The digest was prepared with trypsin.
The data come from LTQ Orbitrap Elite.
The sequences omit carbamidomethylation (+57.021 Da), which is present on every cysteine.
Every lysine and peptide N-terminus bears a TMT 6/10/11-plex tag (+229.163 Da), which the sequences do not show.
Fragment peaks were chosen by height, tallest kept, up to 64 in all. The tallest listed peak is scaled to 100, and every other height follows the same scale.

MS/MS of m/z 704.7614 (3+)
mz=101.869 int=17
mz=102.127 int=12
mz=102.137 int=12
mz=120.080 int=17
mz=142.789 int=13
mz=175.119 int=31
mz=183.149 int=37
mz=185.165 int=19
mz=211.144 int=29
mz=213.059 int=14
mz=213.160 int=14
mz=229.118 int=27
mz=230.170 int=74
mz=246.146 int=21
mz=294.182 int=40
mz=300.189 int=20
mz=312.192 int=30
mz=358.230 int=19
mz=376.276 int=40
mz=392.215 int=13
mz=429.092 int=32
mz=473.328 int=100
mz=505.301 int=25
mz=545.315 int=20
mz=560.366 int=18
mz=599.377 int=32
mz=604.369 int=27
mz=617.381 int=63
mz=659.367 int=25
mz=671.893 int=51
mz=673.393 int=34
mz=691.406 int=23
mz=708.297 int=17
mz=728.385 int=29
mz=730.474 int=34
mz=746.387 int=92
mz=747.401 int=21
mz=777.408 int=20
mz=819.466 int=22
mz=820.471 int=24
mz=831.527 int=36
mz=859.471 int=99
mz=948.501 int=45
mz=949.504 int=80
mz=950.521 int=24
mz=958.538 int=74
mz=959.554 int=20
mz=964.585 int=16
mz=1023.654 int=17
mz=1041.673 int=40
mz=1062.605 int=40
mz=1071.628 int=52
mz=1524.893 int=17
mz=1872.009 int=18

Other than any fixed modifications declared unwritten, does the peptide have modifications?
No, there is none to report.

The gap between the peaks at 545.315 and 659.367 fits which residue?
Delta = 114.052; match: asparagine (N) (residue mass 114.043).

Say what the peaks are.
183.149 internal LP-CO, 185.165 internal IV-CO, 211.144 internal LP, 213.160 internal IV, 229.118 internal ID, 230.170 cleaved tag, 294.182 internal PLT-H2O, 300.189 y4-H2O^2, 312.192 internal PLT, 376.276 y1, 473.328 y2, 545.315 b3, 560.366 y3, 599.377 y4-H2O, 617.381 y4, 659.367 b4, 728.385 b5-H2O, 730.474 y5, 746.387 b5, 831.527 y6, 859.471 b6, 958.538 b7, 1023.654 y8-H2O, 1071.628 b8

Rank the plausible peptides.
SIDNSIVLPLTLGSPK
Reliability: firm, 99%
Alternative assignments: n/a